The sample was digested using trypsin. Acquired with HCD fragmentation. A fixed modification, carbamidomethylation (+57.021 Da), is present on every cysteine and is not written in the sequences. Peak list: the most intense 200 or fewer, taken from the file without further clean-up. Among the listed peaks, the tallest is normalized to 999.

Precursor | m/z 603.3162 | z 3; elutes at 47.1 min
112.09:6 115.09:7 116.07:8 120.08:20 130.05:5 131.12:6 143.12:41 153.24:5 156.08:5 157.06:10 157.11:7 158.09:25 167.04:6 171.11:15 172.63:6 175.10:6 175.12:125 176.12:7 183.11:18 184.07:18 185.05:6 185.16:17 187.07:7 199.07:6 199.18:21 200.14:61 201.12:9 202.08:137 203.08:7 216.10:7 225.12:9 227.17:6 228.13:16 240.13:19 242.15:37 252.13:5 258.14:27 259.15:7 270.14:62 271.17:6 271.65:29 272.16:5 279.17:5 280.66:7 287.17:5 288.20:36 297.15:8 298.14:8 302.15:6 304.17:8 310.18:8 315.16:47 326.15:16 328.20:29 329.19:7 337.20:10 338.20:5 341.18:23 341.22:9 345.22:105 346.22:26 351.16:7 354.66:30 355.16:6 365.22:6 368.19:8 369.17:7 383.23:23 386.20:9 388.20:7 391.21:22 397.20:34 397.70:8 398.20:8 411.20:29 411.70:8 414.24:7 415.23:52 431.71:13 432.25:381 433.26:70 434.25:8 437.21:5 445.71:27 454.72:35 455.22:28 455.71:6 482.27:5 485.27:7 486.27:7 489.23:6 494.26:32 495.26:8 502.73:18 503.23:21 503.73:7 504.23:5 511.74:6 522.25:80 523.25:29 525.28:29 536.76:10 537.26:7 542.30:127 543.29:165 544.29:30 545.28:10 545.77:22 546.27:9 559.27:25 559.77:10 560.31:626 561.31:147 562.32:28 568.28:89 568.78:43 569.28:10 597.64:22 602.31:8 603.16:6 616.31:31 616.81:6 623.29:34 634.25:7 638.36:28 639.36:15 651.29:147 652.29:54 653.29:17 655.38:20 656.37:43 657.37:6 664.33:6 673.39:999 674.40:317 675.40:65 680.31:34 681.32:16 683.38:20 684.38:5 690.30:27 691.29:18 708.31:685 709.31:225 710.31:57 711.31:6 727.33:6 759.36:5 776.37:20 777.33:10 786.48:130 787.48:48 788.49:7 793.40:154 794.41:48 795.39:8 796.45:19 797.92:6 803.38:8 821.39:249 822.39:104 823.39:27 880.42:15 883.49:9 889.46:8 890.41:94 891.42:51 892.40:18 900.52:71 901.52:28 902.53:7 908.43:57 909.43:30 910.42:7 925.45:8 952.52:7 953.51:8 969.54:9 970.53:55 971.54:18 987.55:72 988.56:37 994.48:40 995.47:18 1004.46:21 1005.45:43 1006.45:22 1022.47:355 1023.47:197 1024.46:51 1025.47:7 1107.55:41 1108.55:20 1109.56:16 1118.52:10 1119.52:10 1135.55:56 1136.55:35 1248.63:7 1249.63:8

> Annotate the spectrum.
175.12 = y1 +R, 288.20 = y2 +I, 345.22 = y3 +G, 432.25 = y4 +S, 560.31 = y5 +Q, 280.66 = y5(2+), 673.39 = y6 +L, 337.20 = y6(2+), 786.48 = y7 +I, 900.52 = y8 +N, 987.55 = y9 +S, 304.17 = b2 +RF, 391.21 = b3 +S, 522.25 = b4 +M, 651.29 = b5 +E, 326.15 = b5(2+), 708.31 = b6 +G, 354.66 = b6(2+), 821.39 = b7 +I, 411.20 = b7(2+), 908.43 = b8 +S, 454.72 = b8(2+), 1022.47 = b9 +N, 511.74 = b9(2+), 1135.55 = b10 +I, 568.28 = b10(2+), 1248.63 = b11 +L, 157.11 = y1-H2O, 158.09 = y1-NH3, 271.17 = y2-NH3, 328.20 = y3-NH3, 414.24 = y4-H2O, 415.23 = y4-NH3, 542.30 = y5-H2O, 543.29 = y5-NH3, 271.65 = y5-H2O(2+), 655.38 = y6-H2O, 656.37 = y6-NH3, 883.49 = y8-NH3, 969.54 = y9-H2O, 970.53 = y9-NH3, 485.27 = y9-H2O(2+), 690.30 = b6-H2O, 803.38 = b7-H2O, 890.41 = b8-H2O, 445.71 = b8-H2O(2+), 1004.46 = b9-H2O, 1005.45 = b9-NH3, 502.73 = b9-H2O(2+), 1118.52 = b10-NH3, 559.27 = b10-H2O(2+), 616.31 = b11-NH3(2+), 623.29 = a5, 680.31 = a6, 793.40 = a7, 1107.55 = a10, 597.64 = parent-NH3(3+), 143.12 = GI-CO internal, 171.11 = GI internal, 183.11 = IS-H2O internal, 184.07 = SN-H2O internal, 187.07 = EG internal, 199.18 = IL-CO internal, 200.14 = NI-CO internal, 201.12 = IS internal, 202.08 = SN internal, 216.10 = QS internal, 227.17 = IL internal, 228.13 = NI internal, 240.13 = GIS-H2O internal, 242.15 = LQ internal, 258.14 = GIS internal, 297.15 = ISN-H2O internal, 315.16 = ISN internal, 341.22 = NIL internal, 386.20 = LQSG internal, 112.09 = imm(R-NH3), 120.08 = imm(F), 176.12 = y1 isotope, 203.08 = SN internal isotope, 272.16 = y5-H2O(2+) isotope, 346.22 = y3 isotope, 355.16 = b6(2+) isotope, 411.70 = b7(2+) isotope, 433.26 = y4 isotope, 455.22 = b8(2+) isotope, 503.23 = b9-H2O(2+) isotope, 503.73 = b9-H2O(2+) 2nd isotope, 504.23 = b9-H2O(2+) 3rd isotope, 523.25 = b4 isotope, 544.29 = y5-NH3 isotope, 559.77 = b10-H2O(2+) isotope, 561.31 = y5 isotope, 562.32 = y5 2nd isotope, 568.78 = b10(2+) isotope, 569.28 = b10(2+) 2nd isotope, 616.81 = b11-NH3(2+) isotope, 652.29 = b5 isotope, 653.29 = b5 2nd isotope, 657.37 = y6-NH3 isotope, 674.40 = y6 isotope, 675.40 = y6 2nd isotope, 681.32 = a6 isotope, 709.31 = b6 isotope, 710.31 = b6 2nd isotope, 711.31 = b6 3rd isotope, 787.48 = y7 isotope, 788.49 = y7 2nd isotope, 794.41 = a7 isotope, 822.39 = b7 isotope, 823.39 = b7 2nd isotope, 891.42 = b8-H2O isotope, 901.52 = y8 isotope, 902.53 = y8 2nd isotope, 909.43 = b8 isotope, 971.54 = y9-NH3 isotope, 988.56 = y9 isotope, 1006.45 = b9-NH3 isotope, 1023.47 = b9 isotope, 1024.46 = b9 2nd isotope, 1025.47 = b9 3rd isotope, 1108.55 = a10 isotope, 1119.52 = b10-NH3 isotope, 1136.55 = b10 isotope, 1249.63 = b11 isotope

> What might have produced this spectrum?
RFSMEGISNILQSGIR (firm, 99%)

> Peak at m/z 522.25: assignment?
For m/z 522.25, the assignment is b4: the first 4 residues (RFSM), charge 1+.